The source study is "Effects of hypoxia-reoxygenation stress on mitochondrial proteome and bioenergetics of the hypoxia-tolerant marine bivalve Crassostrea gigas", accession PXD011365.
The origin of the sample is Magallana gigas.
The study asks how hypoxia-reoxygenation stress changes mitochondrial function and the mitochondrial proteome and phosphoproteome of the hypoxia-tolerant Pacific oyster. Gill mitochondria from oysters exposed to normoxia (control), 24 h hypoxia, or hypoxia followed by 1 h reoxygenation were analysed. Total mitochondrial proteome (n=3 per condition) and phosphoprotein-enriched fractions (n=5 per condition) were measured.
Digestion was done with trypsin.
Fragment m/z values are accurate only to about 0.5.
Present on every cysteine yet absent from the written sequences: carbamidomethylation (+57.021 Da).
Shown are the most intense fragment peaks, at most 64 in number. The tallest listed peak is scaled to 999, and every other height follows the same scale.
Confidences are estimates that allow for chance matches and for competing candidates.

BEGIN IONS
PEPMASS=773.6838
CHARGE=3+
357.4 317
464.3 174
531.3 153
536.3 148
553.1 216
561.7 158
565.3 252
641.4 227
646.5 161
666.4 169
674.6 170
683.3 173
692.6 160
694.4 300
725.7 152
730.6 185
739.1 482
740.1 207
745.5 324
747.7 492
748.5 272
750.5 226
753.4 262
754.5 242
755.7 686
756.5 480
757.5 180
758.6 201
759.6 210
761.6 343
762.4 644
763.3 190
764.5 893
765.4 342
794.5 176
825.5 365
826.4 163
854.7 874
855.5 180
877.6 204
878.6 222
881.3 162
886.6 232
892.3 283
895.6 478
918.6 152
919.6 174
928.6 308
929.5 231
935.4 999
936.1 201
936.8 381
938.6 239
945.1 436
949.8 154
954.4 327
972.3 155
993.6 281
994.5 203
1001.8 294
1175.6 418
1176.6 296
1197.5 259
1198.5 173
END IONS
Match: EHAQSLQSQLDQEMETSTEK
Confidence: 0.99
Alternatives: none
Molecular formula: C93H151N27O40S
Calculated mass: 2318.0332 Da
Intensity explained: 25%
Bond coverage: 10 of 19
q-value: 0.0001
Source protein: Golgin subfamily A member 2 (CGI_10022094, K1QLA8)
Protein's organism: Magallana gigas
Precursor neutral mass: 2318.030 Da
Order taken from the database: E1-L6, Q9-L10, D11-Q12, T18-K20
Fragment matches: 464.3 is y4+, 536.3 is b5-NH3+, 553.1 is b10-H2O++ or b5+, 561.7 is b10++, 565.3 is y5+, 666.4 is b6+, 683.3 is b12++, 694.4 is y6+, 739.1 is b13-H2O++, 747.7 is b13++, 794.5 is b7+, 825.5 is y7+, 826.4 is y7+ isotope, 881.3 is b8+, 928.6 is b16++, 954.4 is y8+, 972.3 is b17++, 1197.5 is y10+, 1198.5 is y10+ isotope